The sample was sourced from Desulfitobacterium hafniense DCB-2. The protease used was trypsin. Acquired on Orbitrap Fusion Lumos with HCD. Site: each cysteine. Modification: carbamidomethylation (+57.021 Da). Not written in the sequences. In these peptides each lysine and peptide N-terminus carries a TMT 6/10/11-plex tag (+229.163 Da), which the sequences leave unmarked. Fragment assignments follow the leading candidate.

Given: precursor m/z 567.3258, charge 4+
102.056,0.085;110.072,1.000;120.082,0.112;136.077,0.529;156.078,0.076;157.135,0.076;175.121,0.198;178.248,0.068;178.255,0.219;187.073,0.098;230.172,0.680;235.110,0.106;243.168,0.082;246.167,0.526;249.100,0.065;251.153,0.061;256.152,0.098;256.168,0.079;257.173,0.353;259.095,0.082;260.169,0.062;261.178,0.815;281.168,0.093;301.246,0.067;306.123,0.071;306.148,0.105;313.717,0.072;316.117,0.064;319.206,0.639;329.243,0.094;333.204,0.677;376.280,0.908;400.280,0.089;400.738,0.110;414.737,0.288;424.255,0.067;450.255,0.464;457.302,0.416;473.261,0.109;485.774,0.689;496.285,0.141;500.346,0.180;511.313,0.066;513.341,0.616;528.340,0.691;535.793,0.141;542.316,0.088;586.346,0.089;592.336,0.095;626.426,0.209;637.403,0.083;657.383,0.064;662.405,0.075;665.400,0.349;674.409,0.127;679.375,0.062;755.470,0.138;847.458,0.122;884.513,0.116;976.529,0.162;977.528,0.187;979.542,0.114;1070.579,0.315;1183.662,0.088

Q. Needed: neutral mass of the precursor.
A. The calculation (m/z − 1.00728) × 4 returns 2265.274 Da.

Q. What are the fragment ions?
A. y1 +K 376.28, y2 +H 513.34, y2++ 257.17, y3 +L 626.43, y3++ 313.72, y4 +E 755.47, y5 +E 884.51, y7 +GE 1070.58, y7++ 535.79, y8 +L 1183.66, y8++ 592.34, b1 +V 329.24, b2 +Q 457.30, b3 +A 528.34, b4 +H 665.40, b4++ 333.20, b5++ +Y 414.74, b6++ +A 450.26, b7++ +A 485.77, b8++ +I 542.32, b3-NH3 511.31, a1 301.25, a3 500.35, a4 637.40, GE internal 187.07, YA internal 235.11, LH internal 251.15, AAI internal 256.17, EE internal 259.10, YAA internal 306.15, GEE internal 316.12, immonium E 102.06, immonium H 110.07, immonium Y 136.08, cleaved tag 230.17

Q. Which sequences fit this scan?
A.
- VQAHYAAILGEEELHK | secure